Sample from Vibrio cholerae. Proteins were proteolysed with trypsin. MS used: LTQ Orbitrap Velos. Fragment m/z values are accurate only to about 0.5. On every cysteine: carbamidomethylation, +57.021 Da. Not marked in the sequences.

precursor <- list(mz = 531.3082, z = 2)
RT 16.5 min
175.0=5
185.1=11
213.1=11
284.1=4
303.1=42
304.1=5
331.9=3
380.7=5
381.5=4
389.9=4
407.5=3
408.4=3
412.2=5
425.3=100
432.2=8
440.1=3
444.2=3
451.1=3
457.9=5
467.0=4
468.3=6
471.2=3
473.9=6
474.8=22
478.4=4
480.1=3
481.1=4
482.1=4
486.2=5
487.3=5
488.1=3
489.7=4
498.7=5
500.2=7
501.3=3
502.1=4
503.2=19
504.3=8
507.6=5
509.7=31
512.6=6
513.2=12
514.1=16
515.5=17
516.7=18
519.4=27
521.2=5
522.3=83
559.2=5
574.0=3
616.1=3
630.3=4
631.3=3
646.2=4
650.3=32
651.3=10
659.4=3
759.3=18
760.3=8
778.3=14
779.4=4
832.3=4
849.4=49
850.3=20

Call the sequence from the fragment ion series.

At charge 2+, a precursor m/z of 531.3082 gives a neutral mass of 1060.602 Da.

With water plus a proton (19.018) as the starting point, the y ladder from the C-terminus reads:
y1 175.0: +156.0 = R
y2 303.1: +128.1 = K/Q
y3 432.2: +129.1 = E
y4 503.2: +71.0 = A
y5 650.3: +147.1 = F
y6 778.3: +128.0 = K/Q
y7 849.4: +71.1 = A
Difference between MH+ and the last y ion: 212.2 = a gap consistent with D + P, or L/I + V

Beginning at a proton (1.007), read the b ions from the N-terminus:
b2 213.1: +212.1 = a gap consistent with D + P, or L/I + V
b3 284.1: +71.0 = A
b4 412.2: +128.1 = K/Q
b5 559.2: +147.0 = F
b6 630.3: +71.1 = A
b7 759.3: +129.0 = E
End of the b ladder to MH+ - H2O: 284.3 = a gap consistent with F + H, or H + M(+15.99), or K/Q + R

Together the steps give (212.1 Da)A(K/Q)FAE(K/Q)R, with each open stretch written as its mass.

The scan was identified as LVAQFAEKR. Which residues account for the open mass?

Gap 212.1 -> LV (212.152)
Peptide mass: 1060.603 Da (calculated).

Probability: 99%
What each peak is:
- y_1+, 175.0
- a_2+, 185.1
- b_2+, 213.1
- b_3+, 284.1
- y_2+, 303.1
- b_4+, 412.2
- y_7++, 425.3
- y_3+, 432.2
- y_8++, 474.8
- y_4-NH3+, 486.2
- y_4+, 503.2
- y_4+ M+1, 504.3
- precursor-H2O++, 522.3
- b_5+, 559.2
- b_6+, 630.3
- y_5+, 650.3
- y_5+ M+1, 651.3
- b_7+, 759.3
- y_6+, 778.3
- y_6+ M+1, 779.4
- y_7-NH3+, 832.3
- y_7+, 849.4
- y_7+ M+1, 850.3